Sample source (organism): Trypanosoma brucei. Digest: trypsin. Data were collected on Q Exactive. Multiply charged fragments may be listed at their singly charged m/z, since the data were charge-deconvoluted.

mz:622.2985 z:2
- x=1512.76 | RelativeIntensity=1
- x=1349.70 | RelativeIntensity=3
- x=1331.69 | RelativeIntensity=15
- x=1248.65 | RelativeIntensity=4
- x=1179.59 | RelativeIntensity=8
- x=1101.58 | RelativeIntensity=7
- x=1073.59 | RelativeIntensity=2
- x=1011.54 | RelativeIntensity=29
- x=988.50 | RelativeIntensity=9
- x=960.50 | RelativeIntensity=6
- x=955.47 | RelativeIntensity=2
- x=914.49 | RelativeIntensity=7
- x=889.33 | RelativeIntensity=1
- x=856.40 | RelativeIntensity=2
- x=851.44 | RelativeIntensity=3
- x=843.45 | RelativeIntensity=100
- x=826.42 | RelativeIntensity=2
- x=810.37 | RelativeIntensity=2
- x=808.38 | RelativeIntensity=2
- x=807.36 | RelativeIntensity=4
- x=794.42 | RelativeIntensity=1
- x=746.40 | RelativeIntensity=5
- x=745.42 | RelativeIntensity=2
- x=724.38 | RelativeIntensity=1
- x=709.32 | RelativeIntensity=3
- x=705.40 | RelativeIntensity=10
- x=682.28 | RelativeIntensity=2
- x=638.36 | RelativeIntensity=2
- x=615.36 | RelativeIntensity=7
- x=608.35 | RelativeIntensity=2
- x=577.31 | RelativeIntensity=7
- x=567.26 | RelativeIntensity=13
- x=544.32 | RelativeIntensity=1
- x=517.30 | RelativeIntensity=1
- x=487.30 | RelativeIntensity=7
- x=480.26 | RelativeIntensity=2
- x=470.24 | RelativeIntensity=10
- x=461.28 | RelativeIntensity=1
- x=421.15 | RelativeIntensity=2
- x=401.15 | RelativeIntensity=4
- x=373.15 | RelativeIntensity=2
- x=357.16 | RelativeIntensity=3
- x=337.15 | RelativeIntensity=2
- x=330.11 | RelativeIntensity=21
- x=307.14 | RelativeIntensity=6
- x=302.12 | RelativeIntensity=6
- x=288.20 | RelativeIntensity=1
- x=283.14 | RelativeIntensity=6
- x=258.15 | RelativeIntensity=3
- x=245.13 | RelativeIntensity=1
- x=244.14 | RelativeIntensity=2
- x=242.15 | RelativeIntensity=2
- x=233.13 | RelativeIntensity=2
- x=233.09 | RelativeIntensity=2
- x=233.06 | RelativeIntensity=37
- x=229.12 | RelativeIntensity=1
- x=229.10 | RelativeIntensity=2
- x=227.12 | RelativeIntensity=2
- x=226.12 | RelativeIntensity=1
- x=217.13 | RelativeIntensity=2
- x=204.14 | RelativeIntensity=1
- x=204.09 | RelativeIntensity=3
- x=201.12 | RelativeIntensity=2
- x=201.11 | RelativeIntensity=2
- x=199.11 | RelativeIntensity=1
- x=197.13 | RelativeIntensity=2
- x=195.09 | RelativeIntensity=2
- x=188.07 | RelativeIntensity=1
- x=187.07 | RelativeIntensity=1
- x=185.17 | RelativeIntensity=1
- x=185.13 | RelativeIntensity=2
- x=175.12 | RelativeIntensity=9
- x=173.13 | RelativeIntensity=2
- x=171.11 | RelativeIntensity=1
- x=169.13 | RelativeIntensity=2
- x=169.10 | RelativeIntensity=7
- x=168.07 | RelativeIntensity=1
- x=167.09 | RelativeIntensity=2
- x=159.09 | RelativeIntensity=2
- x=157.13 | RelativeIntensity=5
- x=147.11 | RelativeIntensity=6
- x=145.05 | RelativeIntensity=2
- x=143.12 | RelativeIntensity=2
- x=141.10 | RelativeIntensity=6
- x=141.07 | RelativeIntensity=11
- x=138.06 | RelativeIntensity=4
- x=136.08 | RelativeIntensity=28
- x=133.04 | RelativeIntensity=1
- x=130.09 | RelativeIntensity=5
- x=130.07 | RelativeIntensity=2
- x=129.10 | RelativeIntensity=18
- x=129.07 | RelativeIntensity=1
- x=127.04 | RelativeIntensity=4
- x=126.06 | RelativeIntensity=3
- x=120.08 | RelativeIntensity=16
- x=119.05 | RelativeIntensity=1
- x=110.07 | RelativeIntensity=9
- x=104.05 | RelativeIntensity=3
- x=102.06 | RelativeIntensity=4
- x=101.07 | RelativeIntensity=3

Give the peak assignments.
  175.12 y1 +R
  288.20 y2 +L
  487.30 y5 +GAA
  615.36 y6 +Q
  746.40 y7 +M
  843.45 y8 +P
  914.49 y9 +A
  1011.54 y10 +P
  233.06 b2 +[Formyl]-GM[Oxidation]
  330.11 b3 +P
  401.15 b4 +A
  826.42 y8-NH3
  337.15 b4-CH4SO
  302.12 a3
  373.15 a4
  129.07 internal-GA
  141.10 internal-PA-CO
  157.13 internal-AL-CO
  169.10 internal-PA
  185.13 internal-AL
  201.11 internal-PM-CO
  229.10 internal-PM
  357.16 internal-PMQ
  101.07 Q immonium
  104.05 M immonium

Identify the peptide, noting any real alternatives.
[Formyl]-GM[Oxidation]PAPMQGAALR
Conf.: strong

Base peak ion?
m/z 843.45 corresponds to y8, i.e. the last 8 residues (PMQGAALR), charge 1+.

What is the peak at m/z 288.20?
You are looking at y2 at m/z 288.20, which corresponds to the last 2 residues (LR), charge 1+.

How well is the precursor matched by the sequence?
Computed m/z 622.2997, giving -2.0 ppm error.

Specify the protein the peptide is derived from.
Sodium stibogluconate resistance protein (Tb07.27E10.660, Q57ZF5), residues 351 to 362.